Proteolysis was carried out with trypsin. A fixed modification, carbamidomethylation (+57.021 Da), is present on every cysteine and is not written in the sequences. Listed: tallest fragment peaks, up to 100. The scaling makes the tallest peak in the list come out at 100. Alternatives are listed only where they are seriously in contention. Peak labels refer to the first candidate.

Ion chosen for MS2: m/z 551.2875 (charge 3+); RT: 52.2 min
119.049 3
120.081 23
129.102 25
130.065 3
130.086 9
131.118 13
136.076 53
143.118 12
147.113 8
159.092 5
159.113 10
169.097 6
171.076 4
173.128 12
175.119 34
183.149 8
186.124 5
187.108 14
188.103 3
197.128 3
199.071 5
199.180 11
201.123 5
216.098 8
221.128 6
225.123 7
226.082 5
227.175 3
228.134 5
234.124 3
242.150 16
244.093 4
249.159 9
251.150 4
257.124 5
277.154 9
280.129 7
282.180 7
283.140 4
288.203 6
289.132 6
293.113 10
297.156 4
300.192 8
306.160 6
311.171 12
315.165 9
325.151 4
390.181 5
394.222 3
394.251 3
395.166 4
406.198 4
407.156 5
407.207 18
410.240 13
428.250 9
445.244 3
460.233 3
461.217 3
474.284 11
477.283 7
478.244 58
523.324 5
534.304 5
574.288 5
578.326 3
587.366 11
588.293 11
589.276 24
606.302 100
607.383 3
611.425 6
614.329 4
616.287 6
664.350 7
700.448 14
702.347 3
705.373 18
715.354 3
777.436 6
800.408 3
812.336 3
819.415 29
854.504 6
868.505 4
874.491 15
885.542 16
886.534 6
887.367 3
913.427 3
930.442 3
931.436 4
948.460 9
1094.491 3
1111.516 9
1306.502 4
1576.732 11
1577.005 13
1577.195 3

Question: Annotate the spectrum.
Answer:
| m/z | ion |
|---|---|
| 136.076 | imm Y |
| 159.113 | SV-CO internal |
| 169.097 | SV-H2O internal |
| 175.119 | y1+ |
| 187.108 | SV internal |
| 188.103 | QS-CO internal |
| 216.098 | QS internal |
| 225.123 | b2-NH3+ |
| 226.082 | EN-H2O internal |
| 228.134 | VQ internal |
| 242.150 | b2+ |
| 244.093 | EN internal |
| 249.159 | LY-CO internal |
| 277.154 | LY internal |
| 282.180 | SVL-H2O internal |
| 289.132 | y2-NH3+ |
| 293.113 | YE internal |
| 297.156 | QSV-H2O internal |
| 300.192 | SVL internal |
| 306.160 | y2+ |
| 311.171 | b3-H2O+ |
| 315.165 | QSV internal |
| 390.181 | y3-NH3+ |
| 406.198 | LYE internal |
| 407.156 | YEN internal |
| 407.207 | y3+ |
| 410.240 | b4-H2O+ |
| 428.250 | b4+ |
| 460.233 | y4-H2O+ |
| 461.217 | y4-NH3+ |
| 478.244 | y4+ |
| 523.324 | b5-H2O+ |
| 588.293 | y5-H2O+ |
| 589.276 | y5-NH3+ |
| 606.302 | y5+ |
| 705.373 | y6+ |
| 819.415 | y7+ |
| 931.436 | y8-NH3+ |
| 948.460 | y8+ |
| 1094.491 | y9-NH3+ |
| 1111.516 | y9+ |

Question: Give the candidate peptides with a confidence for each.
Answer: LQSVLYENVQATMR (prob. 0.99)

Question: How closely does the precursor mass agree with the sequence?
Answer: Referenced to the computed m/z of 551.2873, the error is +0.4 ppm.

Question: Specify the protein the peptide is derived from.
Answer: Protein CASC3 (A0A5K4F2I5), residues 91 to 104 (other genes whose proteins hold it: 1).

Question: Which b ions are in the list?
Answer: b2 and b4.

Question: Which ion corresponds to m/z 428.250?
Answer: m/z 428.250 is identified as b4+, representing the first 4 residues (LQSV), charge 1+.